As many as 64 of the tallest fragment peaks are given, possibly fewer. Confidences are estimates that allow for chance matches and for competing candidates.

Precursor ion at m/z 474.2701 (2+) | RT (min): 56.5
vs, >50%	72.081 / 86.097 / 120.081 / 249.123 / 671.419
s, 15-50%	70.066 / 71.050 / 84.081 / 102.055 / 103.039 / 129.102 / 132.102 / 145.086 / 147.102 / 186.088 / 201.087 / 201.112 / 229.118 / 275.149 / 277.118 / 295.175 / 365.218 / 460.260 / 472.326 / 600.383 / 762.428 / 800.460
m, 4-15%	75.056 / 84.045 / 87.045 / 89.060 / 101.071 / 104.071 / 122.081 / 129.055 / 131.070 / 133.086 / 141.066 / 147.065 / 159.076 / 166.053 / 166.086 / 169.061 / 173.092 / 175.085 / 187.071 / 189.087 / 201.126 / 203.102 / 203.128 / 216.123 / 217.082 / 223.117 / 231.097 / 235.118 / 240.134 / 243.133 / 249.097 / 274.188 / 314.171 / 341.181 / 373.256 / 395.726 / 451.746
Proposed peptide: FEAQVVRV
Match confidence: high, 99%
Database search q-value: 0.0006
From protein: E3 ubiquitin-protein ligase UHRF1 (UHRF1, Q96T88)
Residues: 152-159
Protein's organism: Homo sapiens
Observed mass: 946.526 Da
Ions assigned:
120.081,imm(F)
72.081,imm(V)
671.419,y6
249.123,a2
277.118,b2
102.055,imm(E)
600.383,y5
472.326,y4
800.460,y7
373.256,y3
84.045,imm(E-18)
101.071,imm(Q)
274.188,y2

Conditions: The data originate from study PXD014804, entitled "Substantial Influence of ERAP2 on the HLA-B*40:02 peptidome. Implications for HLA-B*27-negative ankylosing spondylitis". Species: Homo sapiens. The peptides under study were measured in the absence of a protease digestion step. The instrument was Q Exactive, and the fragmentation method was HCD.